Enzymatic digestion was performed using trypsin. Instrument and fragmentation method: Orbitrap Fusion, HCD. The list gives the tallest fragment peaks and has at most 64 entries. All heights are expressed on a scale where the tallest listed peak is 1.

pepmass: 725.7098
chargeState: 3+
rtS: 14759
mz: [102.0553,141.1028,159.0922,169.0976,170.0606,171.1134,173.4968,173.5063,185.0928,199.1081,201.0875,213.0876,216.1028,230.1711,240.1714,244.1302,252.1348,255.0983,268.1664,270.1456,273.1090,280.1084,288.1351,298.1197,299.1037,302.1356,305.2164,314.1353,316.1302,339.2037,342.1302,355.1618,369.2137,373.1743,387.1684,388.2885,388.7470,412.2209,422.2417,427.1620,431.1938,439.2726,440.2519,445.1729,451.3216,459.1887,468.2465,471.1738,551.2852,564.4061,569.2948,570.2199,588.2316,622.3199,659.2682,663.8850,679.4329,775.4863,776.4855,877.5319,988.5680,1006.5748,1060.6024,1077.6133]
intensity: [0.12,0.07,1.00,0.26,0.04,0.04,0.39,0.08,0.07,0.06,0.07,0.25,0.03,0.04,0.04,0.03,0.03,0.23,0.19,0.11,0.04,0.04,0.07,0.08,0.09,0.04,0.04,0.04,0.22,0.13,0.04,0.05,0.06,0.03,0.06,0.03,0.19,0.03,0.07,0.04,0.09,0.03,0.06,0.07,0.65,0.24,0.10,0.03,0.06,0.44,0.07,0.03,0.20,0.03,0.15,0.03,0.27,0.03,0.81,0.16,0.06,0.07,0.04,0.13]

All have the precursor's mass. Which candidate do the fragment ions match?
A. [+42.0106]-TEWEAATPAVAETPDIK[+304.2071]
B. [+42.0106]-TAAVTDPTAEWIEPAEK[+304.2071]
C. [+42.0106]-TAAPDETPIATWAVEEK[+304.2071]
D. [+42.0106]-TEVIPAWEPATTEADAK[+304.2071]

A. Ion types: b and y; matched: 13 for A, 1 for B, 2 for C and 2 for D.

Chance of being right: 99%
Peak labels: imm(W) = 159.0922, y4 = 776.4855, y1 = 451.3216, y2 = 564.4061, y3 = 679.4329, int(PA) = 169.0976, int(PD) = 213.0876, b3 = 459.1887, b2-H2O = 255.0983, int(EW) = 316.1302, b4 = 588.2316, int(PAV) = 268.1664, y4++ = 388.7470, y5 = 877.5319, b5 = 659.2682, int(PAVA) = 339.2037, y7 = 1077.6133, imm(E) = 102.0553, int(ATP) = 270.1456, int(PAVAE) = 468.2465, a3 = 431.1938, int(EW-H2O) = 298.1197, int(EWE) = 445.1729, int(EW-CO) = 288.1351, int(PD-CO) = 185.0928, y6 = 1006.5748, int(PA-CO) = 141.1028, int(PAVAET) = 569.2948, int(EA) = 201.0875, int(TP) = 199.1081, y6-H2O = 988.5680, int(WEA) = 387.1684, int(TPAV) = 369.2137, int(AV) = 171.1134, int(EWE-H2O) = 427.1620, b2 = 273.1090, int(TPD) = 314.1353, tag ion = 305.2164, int(AET) = 302.1356, y10-H2O++ = 663.8850, int(EAAT) = 373.1743, int(ATP-H2O) = 252.1348, y5++ = 439.2726, b4-H2O = 570.2199, int(AAT) = 244.1302